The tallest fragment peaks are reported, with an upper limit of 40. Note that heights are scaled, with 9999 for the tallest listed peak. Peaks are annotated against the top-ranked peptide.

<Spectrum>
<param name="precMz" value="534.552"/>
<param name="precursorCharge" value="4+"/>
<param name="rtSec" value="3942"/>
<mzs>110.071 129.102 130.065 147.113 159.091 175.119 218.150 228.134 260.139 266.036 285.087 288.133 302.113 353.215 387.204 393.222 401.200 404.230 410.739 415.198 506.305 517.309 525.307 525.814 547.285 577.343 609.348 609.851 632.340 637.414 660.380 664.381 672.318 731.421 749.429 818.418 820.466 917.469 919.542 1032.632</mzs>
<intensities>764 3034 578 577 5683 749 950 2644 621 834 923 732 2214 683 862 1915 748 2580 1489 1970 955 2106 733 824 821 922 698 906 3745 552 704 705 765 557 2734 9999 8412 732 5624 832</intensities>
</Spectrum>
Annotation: Imm-H 110.071, a(2) 129.102, y(1) 147.113, Imm-W 159.091, y(2) 218.150, LN internal 228.134, WD internal 302.113, y(3)-NH3 387.204, b(4) 393.222, y(6)-NH3++ 401.200, y(3) 404.230, b(9)++ 410.739, WDL internal 415.198, b(5) 506.305, y(4) 517.309, b(6) 577.343, b(13)++ 609.348, b(13)++ 13C 609.851, y(5) 632.340, b(7)-H2O 660.380, b(8)-H2O 731.421, b(8) 749.429, y(6) 818.418, b(9) 820.466, b(10) 919.542, b(11) 1032.632
Candidate sequences: {"GVVHLATAAVLNAVWDLWAK picked at isotope +1": "highly likely"}
Mods: none
Elemental formula: C101H156N26O25
Monoisotopic mass: 2133.1735 Da
Matched intensity: 86%
Protein match: Mitochondrial enolase superfamily member 1 (ENOSF1, Q7L5Y1)
Protein positions: 109-128
Organism: Homo sapiens
Measured neutral mass: 2134.179 Da (M+1 peak)

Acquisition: The sample originates from Homo sapiens. Cleaved with trypsin. The peptide ions were fragmented by HCD.